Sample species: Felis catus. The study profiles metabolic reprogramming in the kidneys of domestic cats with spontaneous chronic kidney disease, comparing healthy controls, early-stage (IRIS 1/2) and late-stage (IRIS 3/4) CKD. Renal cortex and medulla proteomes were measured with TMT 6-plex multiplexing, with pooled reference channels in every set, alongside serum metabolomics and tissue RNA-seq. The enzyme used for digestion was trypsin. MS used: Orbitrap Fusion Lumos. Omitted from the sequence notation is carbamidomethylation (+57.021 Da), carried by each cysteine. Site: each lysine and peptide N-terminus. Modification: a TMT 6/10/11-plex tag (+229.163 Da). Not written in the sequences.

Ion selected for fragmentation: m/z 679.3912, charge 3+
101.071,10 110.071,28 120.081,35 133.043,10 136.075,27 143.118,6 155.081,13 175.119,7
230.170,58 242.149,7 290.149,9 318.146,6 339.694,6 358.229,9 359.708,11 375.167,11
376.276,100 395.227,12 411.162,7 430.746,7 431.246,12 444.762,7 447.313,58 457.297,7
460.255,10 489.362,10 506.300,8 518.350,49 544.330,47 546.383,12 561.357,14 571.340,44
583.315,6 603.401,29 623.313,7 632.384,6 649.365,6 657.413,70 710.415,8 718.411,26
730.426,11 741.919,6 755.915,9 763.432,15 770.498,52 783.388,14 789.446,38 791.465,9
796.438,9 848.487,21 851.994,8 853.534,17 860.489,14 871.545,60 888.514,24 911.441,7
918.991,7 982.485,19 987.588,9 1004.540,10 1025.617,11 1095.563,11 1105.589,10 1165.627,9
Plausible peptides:
- NSIIITPGYGLCAAK (high)
Modifications: only the fixed ones
Chemical formula: C86[13C]8H156N20[15N]2O25S
Theoretical neutral mass: 2035.1542 Da
Mass error: -1.2 ppm
Share of listed intensity explained: 54%
Bonds covered: 12 of 14
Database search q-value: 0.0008
Protein match: proton-translocating NAD(P)(+) transhydrogenase (NNT, A0ABI7ZK95)
Residues: 927-941
Species: Felis catus
Measured neutral mass: 2035.152 Da
Residues whose order the peaks leave open: N1-S2, P7-G8
Peak annotations:
101.071,10[?] 110.071,28[?] 120.081,35[?] 133.043,10[immonium C(cam)] 136.075,27[immonium Y] 143.118,6[?] 155.081,13[internal-PG] 175.119,7[?]
230.170,58[tag ion] 242.149,7[?] 290.149,9[?] 318.146,6[internal-PGY] 339.694,6[y4++] 358.229,9[?] 359.708,11[?] 375.167,11[internal-PGYG]
376.276,100[y1] 395.227,12[?] 411.162,7[?] 430.746,7[?] 431.246,12[b2] 444.762,7[?] 447.313,58[y2] 457.297,7[?]
460.255,10[?] 489.362,10[?] 506.300,8[?] 518.350,49[y3] 544.330,47[b3] 546.383,12[?] 561.357,14[?] 571.340,44[?]
583.315,6[y9++] 603.401,29[?] 623.313,7[?] 632.384,6[?] 649.365,6[?] 657.413,70[b4] 710.415,8[?] 718.411,26[?]
730.426,11[?] 741.919,6[?] 755.915,9[?] 763.432,15[?] 770.498,52[b5] 783.388,14[?] 789.446,38[?] 791.465,9[y5]
796.438,9[?] 848.487,21[y6] 851.994,8[?] 853.534,17[b6-H2O] 860.489,14[?] 871.545,60[b6] 888.514,24[?] 911.441,7[?]
918.991,7[?] 982.485,19[?] 987.588,9[?] 1004.540,10[?] 1025.617,11[b8] 1095.563,11[?] 1105.589,10[?] 1165.627,9[y9]